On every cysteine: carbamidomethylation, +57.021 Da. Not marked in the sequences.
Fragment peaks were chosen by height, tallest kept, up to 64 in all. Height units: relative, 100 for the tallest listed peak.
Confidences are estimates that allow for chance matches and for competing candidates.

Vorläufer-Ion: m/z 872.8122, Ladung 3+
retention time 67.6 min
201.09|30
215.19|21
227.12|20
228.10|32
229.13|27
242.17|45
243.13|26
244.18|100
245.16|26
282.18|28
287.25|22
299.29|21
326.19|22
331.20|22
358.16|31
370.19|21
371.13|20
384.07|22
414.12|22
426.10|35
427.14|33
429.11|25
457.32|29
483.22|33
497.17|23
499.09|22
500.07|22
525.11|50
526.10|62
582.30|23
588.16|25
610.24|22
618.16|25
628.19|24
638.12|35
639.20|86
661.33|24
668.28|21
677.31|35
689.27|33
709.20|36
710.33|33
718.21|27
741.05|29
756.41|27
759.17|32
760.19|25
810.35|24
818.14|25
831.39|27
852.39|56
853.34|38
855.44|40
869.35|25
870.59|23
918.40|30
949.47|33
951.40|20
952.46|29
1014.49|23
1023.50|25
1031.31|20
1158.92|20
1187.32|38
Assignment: TANVVFKTEDDLTAEILQLTGIPK (0.90)
Theoretical neutral mass: 2615.4058 Da
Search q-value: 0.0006
Matched peaks: 227.12 = y2-NH3 | 244.18 = y2 | 287.25 = b3 | 414.12 = y4 | 457.32 = a5 | 628.19 = y6 | 718.21 = b13 2+ | 756.41 = y7 | 818.14 = b15 2+ | 1187.32 = b22 2+

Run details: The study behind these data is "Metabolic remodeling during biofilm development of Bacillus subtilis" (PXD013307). Material from Bacillus subtilis subsp. subtilis NCIB 3610 = ATCC 6051 = DSM 10 was analysed. Digestion was done with trypsin. The method of fragmentation was HCD. Fragments were measured at unit resolution, so match them within 0.5 m/z.